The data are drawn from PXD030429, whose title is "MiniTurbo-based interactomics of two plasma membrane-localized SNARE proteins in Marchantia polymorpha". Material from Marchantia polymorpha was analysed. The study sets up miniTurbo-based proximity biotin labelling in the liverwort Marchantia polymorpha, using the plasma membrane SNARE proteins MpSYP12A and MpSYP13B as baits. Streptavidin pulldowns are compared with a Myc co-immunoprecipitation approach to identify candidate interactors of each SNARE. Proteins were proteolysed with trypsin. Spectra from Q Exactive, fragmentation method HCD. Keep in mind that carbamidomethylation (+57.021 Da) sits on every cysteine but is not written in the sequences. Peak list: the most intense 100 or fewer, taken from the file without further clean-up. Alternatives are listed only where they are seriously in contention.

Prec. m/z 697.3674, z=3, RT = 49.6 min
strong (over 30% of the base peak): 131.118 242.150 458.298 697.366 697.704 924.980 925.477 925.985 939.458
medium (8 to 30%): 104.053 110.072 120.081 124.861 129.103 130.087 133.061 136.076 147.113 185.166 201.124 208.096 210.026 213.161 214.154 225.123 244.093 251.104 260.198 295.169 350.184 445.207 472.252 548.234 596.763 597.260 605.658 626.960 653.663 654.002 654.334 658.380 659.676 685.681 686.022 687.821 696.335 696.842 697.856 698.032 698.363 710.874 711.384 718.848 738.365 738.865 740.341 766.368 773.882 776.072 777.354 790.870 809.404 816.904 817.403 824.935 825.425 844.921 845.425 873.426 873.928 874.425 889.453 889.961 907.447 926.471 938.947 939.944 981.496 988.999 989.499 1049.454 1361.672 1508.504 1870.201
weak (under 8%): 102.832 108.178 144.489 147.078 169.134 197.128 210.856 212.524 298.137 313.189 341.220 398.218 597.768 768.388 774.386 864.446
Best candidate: LQAELDRPVEGSHAEPTLK
Probability: 99%
Modifications: none | Theoretical neutral mass: 2089.0804 Da | Precursor error: -0.0 ppm | Intensity explained: 46% | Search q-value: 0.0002 | Neutral mass: 2089.080 Da
Explained peaks: 147.113 = y1, 260.198 = y2, 458.298 = y4, 658.380 = y6, 398.218 = y7(2+), 710.874 = y13(2+), 768.388 = y14(2+), 824.935 = y15(2+), 889.453 = y16(2+), 924.980 = y17(2+), 988.999 = y18(2+), 659.676 = y18(3+), 242.150 = b2, 313.189 = b3, 816.904 = b15(2+), 129.103 = y1-H2O, 130.087 = y1-NH3, 864.446 = y8-H2O, 225.123 = b2-NH3, 809.404 = b7-NH3, 907.447 = b17-NH3(2+), 214.154 = a2, 697.366 = parent(3+), 110.072 = imm H, 697.704 = parent(3+)+i, 698.032 = parent(3+)+2i, 698.363 = parent(3+)+3i, 817.403 = b15(2+)+i, 889.961 = y16(2+)+i, 925.477 = y17(2+)+i, 925.985 = y17(2+)+2i, 989.499 = y18(2+)+i